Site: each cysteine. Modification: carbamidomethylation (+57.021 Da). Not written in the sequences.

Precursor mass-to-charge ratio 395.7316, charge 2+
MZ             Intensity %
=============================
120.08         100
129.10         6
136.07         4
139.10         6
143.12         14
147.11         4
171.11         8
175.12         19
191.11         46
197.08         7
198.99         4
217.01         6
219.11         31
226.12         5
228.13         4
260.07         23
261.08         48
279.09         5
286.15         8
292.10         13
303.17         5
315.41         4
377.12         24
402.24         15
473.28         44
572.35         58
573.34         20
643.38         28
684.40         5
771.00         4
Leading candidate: FAVAVQR
ID confidence: near certain, 99%
Error: -1.4 ppm | Explained intensity: 67% | Bonds covered: 6 of 6 | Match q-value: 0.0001 | Measured neutral mass: 789.449 Da | Order taken from the database: none
Peak assignments: 120.08 (Imm-F); 143.12 (int. AV-CO); 171.11 (int. AV); 175.12 (y1); 191.11 (a2); 219.11 (b2); 228.13 (int. VQ); 286.15 (y2-NH3); 303.17 (y2); 402.24 (y3); 473.28 (y4); 572.35 (y5); 643.38 (y6)

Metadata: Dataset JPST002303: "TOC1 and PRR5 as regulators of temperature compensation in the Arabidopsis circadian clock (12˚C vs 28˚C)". Sample organism: Arabidopsis thaliana. Cleaved with trypsin. MS/MS on Orbitrap Exploris 480, fragmentation by HCD.